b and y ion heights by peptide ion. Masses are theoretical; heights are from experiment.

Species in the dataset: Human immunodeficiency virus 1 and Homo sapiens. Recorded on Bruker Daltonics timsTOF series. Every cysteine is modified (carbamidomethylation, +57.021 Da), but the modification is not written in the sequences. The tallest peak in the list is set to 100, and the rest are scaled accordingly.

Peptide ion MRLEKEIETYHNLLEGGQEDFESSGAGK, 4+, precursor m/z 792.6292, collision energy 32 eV
1071.5360|100 b_18^2
513.7224|86 y_10^2
755.8364|70 y_15^2
782.3679|65 y_8
829.4219|58 b_13^2
450.7522|55 b_7^2
565.7974|55 b_9^2
634.7731|54 y_13^2
1154.4960|50 y_11
647.3290|47 b_10^2
635.2995|44 y_7
1134.5062|41 y_21^2
506.2569|40 y_6
1193.5708|39 b_20^2
897.3948|38 y_9
937.9294|38 y_18^2
577.7516|36 y_11^2
1007.5068|36 b_17^2
1136.0574|36 b_19^2
1026.4375|35 y_10
885.9640|34 b_14^2
950.4853|34 b_15^2
332.1928|33 y_4
1268.5389|33 y_13
391.6876|32 y_8^2
699.2944|30 y_14^2
419.2249|29 y_5
1029.5398|29 b_8
606.2624|28 y_12^2
1211.5175|27 y_12

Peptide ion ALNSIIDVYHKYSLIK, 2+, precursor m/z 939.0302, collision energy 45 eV
386.2034|100 b_4
460.3130|90 y_4
612.3715|71 b_6
1265.6888|70 y_10
1692.9319|55 y_14
299.1714|54 b_3
623.3763|51 y_5
499.2875|48 b_5
989.5302|43 b_9
260.1969|34 y_2
888.5302|33 y_7

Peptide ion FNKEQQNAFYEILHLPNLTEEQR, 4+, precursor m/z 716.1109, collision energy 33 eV
550.2908|100 y_9^2
480.7303|88 b_8^2
662.3104|74 y_5
775.3945|70 y_6
987.0100|61 y_16^2
675.3622|53 y_11^2
647.3148|49 b_5
731.9042|49 y_12^2
986.4902|49 y_8
445.2118|47 b_7^2
881.9310|45 b_14^2
1044.0315|41 y_17^2
432.2201|41 y_3
493.7487|40 y_8^2
1100.5629|40 b_18^2
877.9572|39 y_14^2
700.3175|38 b_11^2
796.4255|38 y_13^2
1044.0209|38 b_17^2
960.4534|34 b_8
938.4730|33 b_15^2
889.4374|32 y_7
519.2562|29 b_4
889.4163|29 b_7
618.8202|28 y_10^2
951.4915|28 y_15^2
1099.5742|28 y_9
1300.6588|28 y_21^2
561.2627|26 y_4
775.3734|24 b_6

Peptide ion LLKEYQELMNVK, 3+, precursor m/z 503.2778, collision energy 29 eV
360.2242|100 y_3
733.3913|82 y_6
491.2646|75 y_4
697.8710|75 y_11^2
484.3130|63 b_4
681.3603|56 b_11^2
861.4499|54 y_7
604.3487|46 y_5
1024.5132|46 y_8
904.4775|45 b_7
647.3763|44 b_5
641.3290|41 y_10^2
775.4349|37 b_6
1153.5558|35 y_9

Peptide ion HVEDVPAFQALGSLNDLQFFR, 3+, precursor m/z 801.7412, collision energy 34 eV
547.7669|100 b_10^2
512.2484|74 b_9^2
748.3624|56 b_7
339.1663|55 b_6^2
939.4683|50 y_7
690.8671|44 y_12^2
469.2558|43 y_3
1052.5524|43 y_8
710.3984|43 y_5
580.2725|42 b_5
448.2191|41 b_8^2
676.3357|41 b_13^2
789.8992|41 b_15^2
847.4127|39 b_16^2
825.4254|38 y_6
1115.0524|38 b_20^2
470.2378|36 y_7^2
863.9492|36 y_15^2
632.8196|34 b_12^2
655.3486|34 y_11^2
597.3143|34 y_4
322.1874|32 y_2
1264.6321|32 b_12
1351.6641|30 b_13
1041.5182|28 b_19^2
1196.6058|28 y_10
1094.5265|27 b_10
604.3090|26 b_11^2
912.4756|25 y_16^2
895.4308|24 b_8
1139.5844|24 y_9
1207.6106|23 b_11
1380.7271|20 y_12

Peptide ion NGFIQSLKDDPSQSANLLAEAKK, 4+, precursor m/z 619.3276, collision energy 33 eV
659.4086|100 y_6
319.1401|96 b_3
1022.0395|90 y_19^2
546.3246|88 y_5
346.2449|80 y_3
793.9047|59 y_15^2
678.8777|56 y_13^2
608.3038|51 b_11^2
958.0102|51 y_18^2
888.4938|50 b_8
886.5356|48 y_8
522.8060|47 y_10^2
736.3912|47 y_14^2
475.2875|41 y_4
502.2640|41 b_9^2
772.4927|41 y_7
630.3513|39 y_12^2
957.5728|37 y_9
432.2242|34 b_4
857.9521|34 y_16^2
914.4942|32 y_17^2
1044.6047|30 y_10
560.2827|29 b_5
586.8353|28 y_11^2
647.3148|28 b_6

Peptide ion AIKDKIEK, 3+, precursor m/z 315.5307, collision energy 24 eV
517.3344|100 y_4
316.6843|96 y_5^2
437.2738|71 y_7^2
428.2504|59 b_4
632.3614|54 y_5
259.1708|52 y_4^2
760.4564|49 y_6
380.7318|43 y_6^2
276.1554|41 y_2
389.2395|38 y_3

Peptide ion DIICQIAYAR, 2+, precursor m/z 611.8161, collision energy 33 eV
593.3406|100 y_5
881.4298|97 y_7
721.3992|88 y_6
409.2194|84 y_3
480.2565|82 y_4
994.5139|66 y_8

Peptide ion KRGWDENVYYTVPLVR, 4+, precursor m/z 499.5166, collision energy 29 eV
484.3242|100 y_4
528.3041|69 b_4
443.7119|53 b_7^2
886.4166|49 b_7
772.3737|47 b_6
861.4359|42 b_14^2
847.5036|41 y_7
242.6657|37 y_4^2
985.4850|36 b_8
1148.5483|34 b_9
387.2714|32 y_3
493.2462|32 b_8^2
684.4403|31 y_6

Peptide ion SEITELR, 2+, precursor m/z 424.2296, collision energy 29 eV
631.3774|100 y_5
518.2933|23 y_4
288.2030|19 y_2
417.2456|14 y_3
217.0819|10 b_2
760.4199|7 y_6

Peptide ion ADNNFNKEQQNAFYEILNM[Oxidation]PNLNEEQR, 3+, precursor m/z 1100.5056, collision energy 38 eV
1151.0156|100 b_19^2
999.4854|93 y_8
1020.4765|81 b_17^2
687.3275|76 y_11^2
500.2463|75 y_8^2
1077.4979|66 b_18^2
963.4567|58 y_15^2
907.3925|52 b_15^2
963.9345|49 b_16^2
562.2256|37 b_5
743.8696|36 y_12^2
1260.5637|36 y_10
902.4326|34 y_7
1312.6241|34 y_21^2
630.7855|33 y_10^2
432.2201|30 y_3
804.3635|30 b_7
1563.1989|30 b_26^2
808.3909|27 y_13^2
788.3897|26 y_6
1373.6478|24 y_11
1499.1696|24 b_25^2
573.7640|23 y_9^2
933.4061|23 b_8
1256.5635|23 b_21^2
303.1775|22 y_2
561.2627|22 y_4
1248.5767|22 y_20^2
1313.1056|22 b_22^2
1369.6456|22 y_22^2
889.9225|21 y_14^2
998.9753|21 y_16^2
1370.1271|21 b_23^2
676.2686|20 b_6
1120.0260|20 y_18^2
1199.5421|19 b_20^2
1146.5208|18 y_9
687.8053|18 b_12^2
675.3057|16 y_5
1486.7318|15 y_12

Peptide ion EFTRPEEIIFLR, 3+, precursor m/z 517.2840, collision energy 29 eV
508.7924|100 y_8^2
710.9010|72 y_11^2
586.8430|71 y_9^2
435.2714|65 y_3
637.3668|59 y_10^2
548.3555|57 y_4
889.4050|56 b_7
661.4396|49 y_5
919.5247|44 y_7
790.4822|31 y_6